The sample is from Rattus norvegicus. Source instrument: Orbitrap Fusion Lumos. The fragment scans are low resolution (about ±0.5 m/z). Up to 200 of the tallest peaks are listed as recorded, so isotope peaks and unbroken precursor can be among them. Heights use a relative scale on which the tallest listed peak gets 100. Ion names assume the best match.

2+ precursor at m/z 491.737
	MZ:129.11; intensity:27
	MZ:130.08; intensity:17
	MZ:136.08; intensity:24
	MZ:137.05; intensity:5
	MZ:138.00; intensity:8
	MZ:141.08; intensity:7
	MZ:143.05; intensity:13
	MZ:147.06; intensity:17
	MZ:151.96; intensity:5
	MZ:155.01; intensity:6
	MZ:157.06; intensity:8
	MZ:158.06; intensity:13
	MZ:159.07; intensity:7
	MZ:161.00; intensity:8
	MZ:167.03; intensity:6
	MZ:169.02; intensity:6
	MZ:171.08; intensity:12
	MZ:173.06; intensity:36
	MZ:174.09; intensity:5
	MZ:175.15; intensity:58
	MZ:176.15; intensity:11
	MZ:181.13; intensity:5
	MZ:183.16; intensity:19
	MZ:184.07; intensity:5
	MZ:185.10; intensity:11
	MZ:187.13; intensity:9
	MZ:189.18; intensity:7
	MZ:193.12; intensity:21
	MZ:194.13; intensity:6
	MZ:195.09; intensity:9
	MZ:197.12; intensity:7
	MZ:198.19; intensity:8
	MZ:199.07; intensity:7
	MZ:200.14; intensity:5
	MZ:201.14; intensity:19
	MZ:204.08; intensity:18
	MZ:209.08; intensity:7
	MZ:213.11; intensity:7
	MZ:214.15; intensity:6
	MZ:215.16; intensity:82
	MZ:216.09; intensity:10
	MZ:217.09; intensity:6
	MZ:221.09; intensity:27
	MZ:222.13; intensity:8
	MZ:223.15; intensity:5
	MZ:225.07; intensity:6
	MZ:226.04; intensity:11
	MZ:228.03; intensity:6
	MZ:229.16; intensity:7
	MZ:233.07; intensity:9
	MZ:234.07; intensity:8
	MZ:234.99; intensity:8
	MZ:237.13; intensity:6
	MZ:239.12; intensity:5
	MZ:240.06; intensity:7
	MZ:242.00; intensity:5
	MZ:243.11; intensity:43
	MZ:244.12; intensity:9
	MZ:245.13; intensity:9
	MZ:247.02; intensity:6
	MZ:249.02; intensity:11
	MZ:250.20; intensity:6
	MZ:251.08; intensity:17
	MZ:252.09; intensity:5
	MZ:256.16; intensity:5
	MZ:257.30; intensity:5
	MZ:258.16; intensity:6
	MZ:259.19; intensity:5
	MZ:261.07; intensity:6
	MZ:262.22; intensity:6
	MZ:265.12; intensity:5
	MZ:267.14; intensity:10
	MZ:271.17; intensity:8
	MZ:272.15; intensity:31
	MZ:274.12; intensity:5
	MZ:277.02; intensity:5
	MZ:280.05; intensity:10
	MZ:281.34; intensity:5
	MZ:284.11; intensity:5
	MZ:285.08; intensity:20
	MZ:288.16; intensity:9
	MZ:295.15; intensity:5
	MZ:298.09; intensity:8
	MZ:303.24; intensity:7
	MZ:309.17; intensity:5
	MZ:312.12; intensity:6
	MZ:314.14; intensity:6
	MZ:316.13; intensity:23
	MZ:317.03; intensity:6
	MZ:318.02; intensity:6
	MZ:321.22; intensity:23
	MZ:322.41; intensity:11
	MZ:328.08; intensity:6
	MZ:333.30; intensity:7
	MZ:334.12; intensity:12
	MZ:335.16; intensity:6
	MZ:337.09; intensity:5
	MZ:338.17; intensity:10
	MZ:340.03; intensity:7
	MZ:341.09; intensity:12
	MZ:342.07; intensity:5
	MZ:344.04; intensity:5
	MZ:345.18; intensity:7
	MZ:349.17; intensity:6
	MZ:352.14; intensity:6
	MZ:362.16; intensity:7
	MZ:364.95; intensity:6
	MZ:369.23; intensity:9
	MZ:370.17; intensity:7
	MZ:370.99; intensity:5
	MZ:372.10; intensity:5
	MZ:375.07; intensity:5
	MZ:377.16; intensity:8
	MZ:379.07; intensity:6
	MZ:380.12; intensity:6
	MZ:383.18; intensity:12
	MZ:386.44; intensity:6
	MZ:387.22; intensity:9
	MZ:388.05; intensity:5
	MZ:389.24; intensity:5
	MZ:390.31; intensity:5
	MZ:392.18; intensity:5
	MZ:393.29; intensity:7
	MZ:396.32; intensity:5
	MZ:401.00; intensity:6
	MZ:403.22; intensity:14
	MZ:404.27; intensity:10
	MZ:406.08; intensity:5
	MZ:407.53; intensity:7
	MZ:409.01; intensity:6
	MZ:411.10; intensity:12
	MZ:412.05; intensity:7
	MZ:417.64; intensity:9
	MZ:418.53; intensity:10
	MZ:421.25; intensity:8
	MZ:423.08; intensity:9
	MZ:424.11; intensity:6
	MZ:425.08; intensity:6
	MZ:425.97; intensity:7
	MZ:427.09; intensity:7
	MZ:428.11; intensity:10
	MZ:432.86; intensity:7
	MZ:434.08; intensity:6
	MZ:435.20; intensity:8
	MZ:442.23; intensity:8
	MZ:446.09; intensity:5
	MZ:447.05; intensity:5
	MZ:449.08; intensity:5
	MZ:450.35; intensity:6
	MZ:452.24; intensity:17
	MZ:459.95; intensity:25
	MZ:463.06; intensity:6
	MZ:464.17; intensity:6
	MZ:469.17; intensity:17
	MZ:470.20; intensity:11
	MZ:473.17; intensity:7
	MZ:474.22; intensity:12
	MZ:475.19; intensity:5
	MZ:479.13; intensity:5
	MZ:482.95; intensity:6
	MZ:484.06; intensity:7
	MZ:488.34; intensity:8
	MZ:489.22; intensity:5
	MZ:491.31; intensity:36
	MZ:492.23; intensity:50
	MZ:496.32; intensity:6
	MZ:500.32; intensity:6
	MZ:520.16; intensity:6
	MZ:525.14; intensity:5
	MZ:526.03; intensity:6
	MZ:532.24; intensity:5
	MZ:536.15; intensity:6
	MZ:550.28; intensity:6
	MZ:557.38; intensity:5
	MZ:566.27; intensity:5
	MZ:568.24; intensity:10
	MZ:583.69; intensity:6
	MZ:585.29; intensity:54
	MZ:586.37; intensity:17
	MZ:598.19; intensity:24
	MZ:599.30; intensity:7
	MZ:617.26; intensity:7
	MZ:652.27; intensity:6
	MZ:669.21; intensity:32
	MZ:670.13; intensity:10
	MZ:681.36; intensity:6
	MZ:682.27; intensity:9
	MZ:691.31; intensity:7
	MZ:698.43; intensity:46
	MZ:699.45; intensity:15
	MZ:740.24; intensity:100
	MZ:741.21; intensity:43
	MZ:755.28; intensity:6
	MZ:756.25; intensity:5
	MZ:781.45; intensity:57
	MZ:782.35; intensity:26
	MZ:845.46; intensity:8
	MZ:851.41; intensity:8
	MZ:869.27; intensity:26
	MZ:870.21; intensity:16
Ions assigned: [(175.15, "y1 +R"), (403.22, "y3 +LD"), (740.24, "y6 +S(ph)LG"), (869.27, "y7 +E"), (243.11, "b2 +LE"), (158.06, "y1-NH3"), (225.07, "b2-H2O"), (312.12, "b3-H3PO4"), (425.08, "b4-H3PO4"), (215.16, "a2"), (741.21, "y6 13C"), (870.21, "y7 13C")]
Best match: LES(ph)LGLDR
Reliability: 90%
Molecular formula: C38H68N11O17P
Cleavages seen: 4 of 7
Residues the ladder does not order: S3-G5, L6-D7